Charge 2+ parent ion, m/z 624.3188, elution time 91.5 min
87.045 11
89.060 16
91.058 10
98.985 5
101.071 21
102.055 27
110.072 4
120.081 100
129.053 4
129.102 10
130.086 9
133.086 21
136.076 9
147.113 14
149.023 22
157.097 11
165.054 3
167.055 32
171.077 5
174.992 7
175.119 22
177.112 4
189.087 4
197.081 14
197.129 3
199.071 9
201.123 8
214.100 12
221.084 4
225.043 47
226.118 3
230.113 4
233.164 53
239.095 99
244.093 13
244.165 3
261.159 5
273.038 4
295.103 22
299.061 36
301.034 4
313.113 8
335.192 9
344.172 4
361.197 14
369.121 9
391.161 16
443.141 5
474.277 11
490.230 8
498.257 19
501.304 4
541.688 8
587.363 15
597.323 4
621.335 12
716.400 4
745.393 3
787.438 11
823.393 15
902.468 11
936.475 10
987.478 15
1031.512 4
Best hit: FIDQFVYSTK (confident)
Modifications: none
Theoretical neutral mass: 1246.6234 Da
Precursor mass error: -0.3 ppm
Matched intensity: 31%
Bond coverage: 5 of 9
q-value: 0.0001
Protein: Histone-lysine N-methyltransferase NSD3 (NSD3, Q9BZ95)
Taxon: Homo sapiens
Observed mass: 1246.623 Da
Order not fixed by the main ion series: F1-I2, D3-F5, S8-T9
Annotated peaks: 120.08 (F immonium) | 233.16 (a2) | 101.07 (Q immonium) | 498.26 (y4) | 391.16 (internal-DQF) | 987.48 (y8) | 147.11 (y1) | 129.10 (y1-H2O) | 130.09 (y1-NH3) | 136.08 (Y immonium) | 335.19 (y3) | 490.23 (internal-DQFV) | 261.16 (b2) | 597.32 (y5)

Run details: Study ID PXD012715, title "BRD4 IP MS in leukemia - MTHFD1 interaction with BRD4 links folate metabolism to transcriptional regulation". Sample origin: Homo sapiens. Digested with trypsin. These are HCD spectra acquired on Q Exactive.